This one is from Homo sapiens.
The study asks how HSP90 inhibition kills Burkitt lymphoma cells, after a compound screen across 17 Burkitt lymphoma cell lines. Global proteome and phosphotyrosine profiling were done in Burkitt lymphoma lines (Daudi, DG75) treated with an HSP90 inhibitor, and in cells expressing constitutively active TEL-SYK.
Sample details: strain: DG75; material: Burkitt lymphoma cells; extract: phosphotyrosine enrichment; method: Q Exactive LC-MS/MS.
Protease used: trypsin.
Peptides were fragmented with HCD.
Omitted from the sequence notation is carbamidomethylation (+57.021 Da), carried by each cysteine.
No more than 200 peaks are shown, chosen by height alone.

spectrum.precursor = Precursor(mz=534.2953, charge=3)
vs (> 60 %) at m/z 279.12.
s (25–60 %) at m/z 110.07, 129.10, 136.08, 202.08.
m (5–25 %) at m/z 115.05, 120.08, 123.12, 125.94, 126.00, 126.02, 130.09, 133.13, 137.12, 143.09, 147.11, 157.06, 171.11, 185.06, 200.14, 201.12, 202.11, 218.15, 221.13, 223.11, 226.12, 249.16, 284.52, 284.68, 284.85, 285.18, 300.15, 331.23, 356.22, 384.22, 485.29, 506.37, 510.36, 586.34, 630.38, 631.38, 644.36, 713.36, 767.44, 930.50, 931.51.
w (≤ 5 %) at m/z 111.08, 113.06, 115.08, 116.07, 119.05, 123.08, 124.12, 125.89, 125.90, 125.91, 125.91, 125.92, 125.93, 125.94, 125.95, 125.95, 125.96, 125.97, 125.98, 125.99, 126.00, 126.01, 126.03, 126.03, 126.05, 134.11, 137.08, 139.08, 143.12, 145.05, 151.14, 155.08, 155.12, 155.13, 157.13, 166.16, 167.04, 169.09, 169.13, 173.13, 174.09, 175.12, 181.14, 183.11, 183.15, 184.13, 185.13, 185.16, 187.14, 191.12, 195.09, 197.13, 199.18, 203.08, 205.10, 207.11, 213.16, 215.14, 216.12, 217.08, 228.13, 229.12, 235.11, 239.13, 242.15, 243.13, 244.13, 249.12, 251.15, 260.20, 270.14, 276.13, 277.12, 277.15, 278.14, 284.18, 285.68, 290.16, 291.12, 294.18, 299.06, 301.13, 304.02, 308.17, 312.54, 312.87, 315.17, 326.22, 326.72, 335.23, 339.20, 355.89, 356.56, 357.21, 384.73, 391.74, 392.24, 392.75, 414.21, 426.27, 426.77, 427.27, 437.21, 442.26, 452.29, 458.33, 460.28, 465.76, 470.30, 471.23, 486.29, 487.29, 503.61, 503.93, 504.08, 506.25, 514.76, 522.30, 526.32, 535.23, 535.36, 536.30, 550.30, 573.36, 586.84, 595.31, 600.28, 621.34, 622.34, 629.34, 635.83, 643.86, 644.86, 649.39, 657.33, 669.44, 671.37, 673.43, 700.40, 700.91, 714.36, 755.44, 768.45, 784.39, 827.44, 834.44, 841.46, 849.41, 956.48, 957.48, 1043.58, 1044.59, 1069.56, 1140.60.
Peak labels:
147.11  y(1)
218.15  y(2)
331.23  y(3)
460.28  y(4)
573.36  y(5)
630.38  y(6)
767.44  y(7)
384.22  y(7)++
930.50  y(8)
465.76  y(8)++
1043.58  y(9)
522.30  y(9)++
586.34  y(10)++
643.86  y(11)++
700.40  y(12)++
202.08  b(2)
315.17  b(3)
671.37  b(6)
834.44  b(7)
514.76  b(9)++
635.83  b(11)++
129.10  y(1)-H2O
130.09  y(1)-NH3
200.14  y(2)-H2O
201.12  y(2)-NH3
442.26  y(4)-H2O
185.06  b(2)-NH3
506.25  b(9)-NH3++
174.09  a(2)
300.15  internal GLE
308.17  internal HGL
357.21  internal LDK
414.21  internal LYH
437.21  internal HGLE
470.30  internal LDKL
471.23  internal LYHG
110.07  imm(H)
136.08  imm(Y)
137.08  imm(Y) 13C
203.08  b(2) 13C
586.84  y(10)++ 13C
631.38  y(6) 13C
644.36  y(11)++ 13C
644.86  y(11)++ 13C2
700.91  y(12)++ 13C
768.45  y(7) 13C
931.51  y(8) 13C
1044.59  y(9) 13C
Proposed peptides:
1) SNLDKLYHGLELAK, 99%
Chemical formula: C72H117N19O22
Explained intensity: 37%
Cleavages seen: 12 of 13
Organism: Homo sapiens
Order not fixed by the main ion series: S1-N2